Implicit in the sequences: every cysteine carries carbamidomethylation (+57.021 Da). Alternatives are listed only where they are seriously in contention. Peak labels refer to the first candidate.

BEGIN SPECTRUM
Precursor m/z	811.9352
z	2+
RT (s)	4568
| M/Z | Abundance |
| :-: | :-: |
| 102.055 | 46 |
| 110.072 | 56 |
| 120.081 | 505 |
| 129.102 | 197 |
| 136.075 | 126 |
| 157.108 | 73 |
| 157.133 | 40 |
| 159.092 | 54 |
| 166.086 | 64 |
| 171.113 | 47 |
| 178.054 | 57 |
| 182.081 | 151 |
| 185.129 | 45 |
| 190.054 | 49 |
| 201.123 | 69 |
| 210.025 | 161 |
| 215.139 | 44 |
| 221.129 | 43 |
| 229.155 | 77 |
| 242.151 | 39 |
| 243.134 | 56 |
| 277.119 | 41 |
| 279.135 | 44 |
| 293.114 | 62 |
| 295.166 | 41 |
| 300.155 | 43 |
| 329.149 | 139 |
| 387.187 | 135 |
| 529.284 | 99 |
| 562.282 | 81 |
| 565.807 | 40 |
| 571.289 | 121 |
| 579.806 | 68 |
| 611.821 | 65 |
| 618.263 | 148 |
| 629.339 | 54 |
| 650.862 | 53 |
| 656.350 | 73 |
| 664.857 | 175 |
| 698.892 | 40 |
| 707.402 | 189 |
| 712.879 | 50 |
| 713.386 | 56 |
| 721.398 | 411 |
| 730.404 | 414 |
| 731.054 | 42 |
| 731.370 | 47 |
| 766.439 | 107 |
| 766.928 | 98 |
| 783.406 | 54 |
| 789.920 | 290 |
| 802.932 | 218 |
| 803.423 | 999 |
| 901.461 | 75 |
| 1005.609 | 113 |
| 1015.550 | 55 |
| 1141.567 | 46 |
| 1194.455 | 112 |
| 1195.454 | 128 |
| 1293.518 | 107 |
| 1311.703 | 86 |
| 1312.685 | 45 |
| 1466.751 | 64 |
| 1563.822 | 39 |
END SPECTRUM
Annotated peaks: 182.081 = y1, 295.166 = y2, 1005.609 = y9, 1466.751 = y13, 618.263 = b5, 901.461 = b8, 529.284 = b9++, 579.806 = b10++, 629.339 = b11++, 664.857 = b12++, 721.398 = b13++, 1141.567 = b10-NH3, 571.289 = b10-NH3++, 1311.703 = b12-NH3, 656.350 = b12-NH3++, 712.879 = b13-NH3++, 802.932 = precursor-H2O++, 803.423 = precursor-NH3++, 157.133 = int. AI-CO, 171.113 = int. LG, 185.129 = int. AI, 201.123 = int. TV, 215.139 = int. EL-CO, 243.134 = int. EL, 300.155 = int. ELG, 102.055 = E immonium, 136.075 = Y immonium, 713.386 = b13-NH3++ isotope
Match: RACTELGIRTVAIY (prob. 99%)
Theoretical neutral mass: 1621.8610 Da; Mass error: -3.2 ppm; Share of listed intensity explained: 48%; Bond coverage: 8 of 13

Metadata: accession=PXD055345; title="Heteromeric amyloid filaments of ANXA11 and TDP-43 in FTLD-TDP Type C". Material from Homo sapiens was analysed. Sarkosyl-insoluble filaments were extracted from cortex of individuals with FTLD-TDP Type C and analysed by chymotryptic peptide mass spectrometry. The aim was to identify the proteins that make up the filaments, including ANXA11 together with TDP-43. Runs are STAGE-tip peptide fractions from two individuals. The sample: material: prefrontal cortex, sarkosyl-insoluble filament extract; clinical group: FTLD-TDP type C; extract: sarkosyl-insoluble, chymotrypsin digest; fraction: 1. Digested with chymotrypsin. Note that the data were acquired on Q Exactive Plus with HCD fragmentation.